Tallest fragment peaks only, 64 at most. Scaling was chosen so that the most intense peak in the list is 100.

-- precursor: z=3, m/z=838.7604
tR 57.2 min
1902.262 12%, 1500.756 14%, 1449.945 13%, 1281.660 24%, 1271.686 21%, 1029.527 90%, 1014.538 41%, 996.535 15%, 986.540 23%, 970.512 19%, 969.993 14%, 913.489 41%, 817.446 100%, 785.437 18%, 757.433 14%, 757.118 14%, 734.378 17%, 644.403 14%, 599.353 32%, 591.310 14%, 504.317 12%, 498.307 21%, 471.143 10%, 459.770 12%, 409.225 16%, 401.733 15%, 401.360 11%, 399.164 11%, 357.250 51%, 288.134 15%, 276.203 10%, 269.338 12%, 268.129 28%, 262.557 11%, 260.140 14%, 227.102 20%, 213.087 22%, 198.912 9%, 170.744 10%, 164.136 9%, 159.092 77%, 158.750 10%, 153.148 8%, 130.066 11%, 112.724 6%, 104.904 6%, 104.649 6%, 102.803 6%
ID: RLEVTWQTPSTWPDPESFPLK - 90%
Monoisotopic mass: 2513.2591 Da; Bonds covered: 9 of 20; Order taken from the database: R1-V4, P9-W12, P13-D14, P15-S17, P19-K21
Peak labels: y3 at 357.250 | y4 at 504.317 | y7 at 817.446 | y7²⁺ at 409.225 | y9 at 1029.527 | b4 at 498.307 | b5 at 599.353 | b6 at 785.437 | b7 at 913.489 | b8 at 1014.538 | b8-H2O at 996.535 | b11-H2O at 1281.660 | b12-H2O²⁺ at 734.378 | a6 at 757.433 | a8 at 986.540 | int. PD at 213.087 | int. PE at 227.102 | int. TW-CO at 260.140 | int. TW at 288.134 | int. WPD at 399.164 | immonium W at 159.092

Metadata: Source species: Homo sapiens. Recorded for this sample: run type: fraction series; material: purified dynactin complex from brain; treatment: BS3 crosslinking; dose: 1.5 mM BS3; time: 2 hours crosslinking at 4 °C; extract: strong cation exchange crosslink enrichment; fraction: SCX fractions 16-17. The digestion used trypsin. Acquisition instrument: Orbitrap Fusion Lumos.